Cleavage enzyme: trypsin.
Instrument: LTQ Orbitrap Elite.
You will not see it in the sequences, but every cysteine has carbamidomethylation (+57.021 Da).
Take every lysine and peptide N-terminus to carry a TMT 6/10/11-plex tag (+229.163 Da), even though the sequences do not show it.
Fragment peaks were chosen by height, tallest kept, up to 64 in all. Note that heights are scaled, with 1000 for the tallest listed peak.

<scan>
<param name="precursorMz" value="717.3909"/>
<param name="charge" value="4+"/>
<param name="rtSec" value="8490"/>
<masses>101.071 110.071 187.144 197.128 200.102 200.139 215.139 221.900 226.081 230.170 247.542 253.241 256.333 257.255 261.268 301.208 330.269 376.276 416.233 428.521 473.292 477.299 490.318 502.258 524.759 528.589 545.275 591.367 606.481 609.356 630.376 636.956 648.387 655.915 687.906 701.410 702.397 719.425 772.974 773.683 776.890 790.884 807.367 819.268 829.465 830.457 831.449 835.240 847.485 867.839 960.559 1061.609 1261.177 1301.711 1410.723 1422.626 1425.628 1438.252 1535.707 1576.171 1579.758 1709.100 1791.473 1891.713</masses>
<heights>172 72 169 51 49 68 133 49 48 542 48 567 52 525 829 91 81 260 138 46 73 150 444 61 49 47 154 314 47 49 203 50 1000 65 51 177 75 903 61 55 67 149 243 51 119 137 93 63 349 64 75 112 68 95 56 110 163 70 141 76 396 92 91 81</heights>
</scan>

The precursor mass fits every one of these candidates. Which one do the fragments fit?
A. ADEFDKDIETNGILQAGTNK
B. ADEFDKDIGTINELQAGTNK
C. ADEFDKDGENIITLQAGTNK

C

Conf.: 99%
Annotated peaks:
648.387 → y4
719.425 → y5
230.170 → whole tag
490.318 → y2
1579.758 → b10
847.485 → y6
591.367 → y3
376.276 → y1
807.367 → b5
630.376 → y4-H2O
701.410 → y11++
101.071 → imm Q
187.144 → int(IT-CO)
545.275 → b3
416.233 → b2
830.457 → y6-NH3
215.139 → int(IT)
829.465 → y6-H2O
1061.609 → y8
301.208 → b1
702.397 → y5-NH3
960.559 → y7
473.292 → y2-NH3
197.128 → int(IT-H2O)
200.102 → int(QA)